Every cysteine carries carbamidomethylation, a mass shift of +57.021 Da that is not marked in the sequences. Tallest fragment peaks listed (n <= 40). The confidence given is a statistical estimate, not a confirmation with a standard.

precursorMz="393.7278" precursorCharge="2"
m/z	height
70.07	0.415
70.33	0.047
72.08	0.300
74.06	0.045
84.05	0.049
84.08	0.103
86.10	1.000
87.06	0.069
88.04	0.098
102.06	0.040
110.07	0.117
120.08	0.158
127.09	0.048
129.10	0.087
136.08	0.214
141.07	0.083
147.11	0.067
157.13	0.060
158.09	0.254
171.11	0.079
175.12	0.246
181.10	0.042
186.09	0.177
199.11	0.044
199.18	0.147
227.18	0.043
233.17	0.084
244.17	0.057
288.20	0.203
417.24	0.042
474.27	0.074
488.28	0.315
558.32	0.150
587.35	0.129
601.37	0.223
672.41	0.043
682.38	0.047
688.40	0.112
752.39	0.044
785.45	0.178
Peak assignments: y1 +R at 175.12, y2 +L at 288.20, y4 +AE at 488.28, y5 +I at 601.37, b2 +NA at 186.09, a1 at 87.06, a2 at 158.09, Imm-E-H2O at 84.05, Imm-L/I at 86.10, Imm-E at 102.06
Assignment: NAIAELR (prob. 0.50); NAIAEIR (prob. 0.50)
Neutral mass: 785.441 Da

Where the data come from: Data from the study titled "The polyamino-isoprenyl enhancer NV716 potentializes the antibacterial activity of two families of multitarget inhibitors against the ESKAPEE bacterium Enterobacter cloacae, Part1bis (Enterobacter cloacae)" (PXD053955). Origin (species): Enterobacter cloacae. Sample conditions: strain: ATCC 23355; material: cell lysate; extract: streptavidin enrichment of click-labelled proteins. Protease: trypsin. Recorded on Q Exactive Plus. Where isotope peaks gave a fragment's charge, it was converted to its singly charged m/z.